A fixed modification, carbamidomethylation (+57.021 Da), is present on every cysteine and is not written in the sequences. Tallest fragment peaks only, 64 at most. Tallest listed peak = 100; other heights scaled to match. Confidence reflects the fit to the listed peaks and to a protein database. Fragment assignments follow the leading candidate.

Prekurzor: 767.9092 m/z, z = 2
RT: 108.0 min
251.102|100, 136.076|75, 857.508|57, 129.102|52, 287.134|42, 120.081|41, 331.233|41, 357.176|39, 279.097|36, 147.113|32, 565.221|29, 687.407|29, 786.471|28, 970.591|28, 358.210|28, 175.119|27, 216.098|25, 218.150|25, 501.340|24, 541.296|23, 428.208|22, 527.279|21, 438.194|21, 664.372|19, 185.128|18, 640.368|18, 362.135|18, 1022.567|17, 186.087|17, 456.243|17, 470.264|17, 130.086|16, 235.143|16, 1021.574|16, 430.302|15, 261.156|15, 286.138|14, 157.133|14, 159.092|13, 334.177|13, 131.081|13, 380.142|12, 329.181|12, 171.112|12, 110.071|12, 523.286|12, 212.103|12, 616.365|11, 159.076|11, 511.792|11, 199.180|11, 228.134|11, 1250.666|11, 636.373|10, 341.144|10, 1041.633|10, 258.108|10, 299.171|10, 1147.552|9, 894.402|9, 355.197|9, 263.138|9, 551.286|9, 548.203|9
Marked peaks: y1 = 147.113 | y2 = 218.150 | y3 = 331.233 | y4 = 430.302 | y5 = 501.340 | y6 = 616.365 | y7 = 687.407 | y8 = 786.471 | y9 = 857.508 | y10 = 970.591 | y11 = 1041.633 | b2 = 279.097 | b3 = 380.142 | b5 = 565.221 | y1-H2O = 129.102 | y1-NH3 = 130.086 | b3-H2O = 362.135 | b5-NH3 = 548.203 | a2 = 251.102 | internal AL-CO = 157.133 | internal AV = 171.112 | internal AL = 185.128 | internal NA = 186.087 | internal TN = 216.098 | internal ADA = 258.108 | internal VAD = 286.138 | internal TNA = 287.134 | internal NAL = 299.171 | internal AVAD = 357.176 | immonium Y = 136.076
Shortlist:
1. DYTNALAVADAVIAK (prob. 99%)
Mods: none
Elemental formula: C68H111N17O23
Error: -0.0 ppm
Share of listed intensity explained: 62%
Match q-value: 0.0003
Precursor neutral mass: 1533.804 Da
Order not fixed by the main ion series: D1-Y2

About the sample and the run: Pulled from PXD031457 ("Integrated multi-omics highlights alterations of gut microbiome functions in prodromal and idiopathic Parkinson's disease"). Sample details: organism: human gut metagenome; material: feces. Digestion protease: trypsin. Source instrument: Q Exactive HF.